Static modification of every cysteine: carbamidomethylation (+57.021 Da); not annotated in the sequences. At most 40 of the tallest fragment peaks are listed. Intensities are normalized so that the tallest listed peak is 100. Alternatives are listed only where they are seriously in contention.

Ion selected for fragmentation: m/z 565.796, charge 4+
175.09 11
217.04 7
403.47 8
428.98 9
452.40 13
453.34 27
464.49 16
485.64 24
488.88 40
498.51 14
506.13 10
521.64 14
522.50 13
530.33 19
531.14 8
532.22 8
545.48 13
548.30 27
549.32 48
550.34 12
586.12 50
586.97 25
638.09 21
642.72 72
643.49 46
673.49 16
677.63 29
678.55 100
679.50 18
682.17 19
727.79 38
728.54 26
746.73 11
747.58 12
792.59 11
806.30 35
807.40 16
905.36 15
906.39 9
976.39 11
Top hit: SELEAFEVALEN(+0.98)VRPTVEVK [favoured]
Measured neutral mass: 2259.155 Da
Fragment annotation:
m/z 217.04: b2
m/z 428.98: y11³⁺
m/z 464.49: y8²⁺
m/z 488.88: b9²⁺
m/z 530.33: b5
m/z 531.14: b5 13C
m/z 545.48: b10²⁺
m/z 586.12: y10²⁺
m/z 642.72: y11²⁺
m/z 678.55: y12²⁺
m/z 682.17: y18³⁺
m/z 727.79: y13²⁺
m/z 792.59: y14²⁺
m/z 806.30: b7
m/z 807.40: b7 13C
m/z 905.36: b8
m/z 906.39: b8 13C
m/z 976.39: b9

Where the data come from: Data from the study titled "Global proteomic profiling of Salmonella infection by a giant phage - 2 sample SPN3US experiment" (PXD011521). The proteins underwent trypsin digestion. What were the spectra measured on? LTQ Orbitrap Velos. The fragment scans are low resolution (about ±0.5 m/z).